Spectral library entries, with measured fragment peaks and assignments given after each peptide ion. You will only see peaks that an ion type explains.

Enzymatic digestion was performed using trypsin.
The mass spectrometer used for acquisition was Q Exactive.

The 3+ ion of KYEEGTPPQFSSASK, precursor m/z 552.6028
-----
159.077,"6" (int(GT));
195.112,"7" (int(PP));
199.107,"6" (int(TP));
216.134,"9" (y2-18);
226.118,"33" (int(PQ));
234.144,"26" (y2);
305.184,"7" (y3);
323.172,"17" (int(PPQ));
373.188,"7" (int(PQF));
392.212,"7" (y4);
479.244,"29" (y5);
607.278,"6" (b5);
626.311,"82" (y6);
680.326,"9" (a6);
690.307,"83" (b6-18);
708.316,"55" (b6);
737.345,"18" (y7-17);
754.368,"8" (y7);
851.432,"100" (y8);
931.448,"7" (y9-17);
948.478,"15" (y9)
-----
Confidence: 99%

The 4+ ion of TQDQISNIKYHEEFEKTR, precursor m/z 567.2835
-----
175.119,"100" (y1);
212.102,"18" (b2-18);
230.113,"43" (b2);
258.146,"12" (y4-18^2);
315.167,"25" (int(ISN));
404.261,"36" (y3);
533.299,"15" (y4);
680.370,"70" (y5);
809.409,"53" (y6);
923.425,"30" (b15-17^2);
938.456,"52" (y7);
1075.516,"72" (y8);
1238.586,"71" (y9)
-----
Confidence: 99%